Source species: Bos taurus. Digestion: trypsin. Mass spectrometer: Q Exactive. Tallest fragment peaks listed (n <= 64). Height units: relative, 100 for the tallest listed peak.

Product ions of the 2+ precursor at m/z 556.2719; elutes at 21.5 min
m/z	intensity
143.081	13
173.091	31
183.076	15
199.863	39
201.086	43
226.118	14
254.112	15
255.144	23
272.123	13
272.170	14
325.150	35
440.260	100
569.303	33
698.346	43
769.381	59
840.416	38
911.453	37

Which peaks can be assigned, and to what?
y2 (272.170) | y4 (440.260) | y5 (569.303) | y6 (698.346) | y7 (769.381) | y8 (840.416) | y9 (911.453) | b2 (201.086) | b3 (272.123) | y2-NH3 (255.144) | b2-H2O (183.076) | b3-H2O (254.112) | b4-H2O (325.150) | a2 (173.091) | internal-AA (143.081)

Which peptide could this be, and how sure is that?
EAAAAEEPAPR (almost certain, 99%)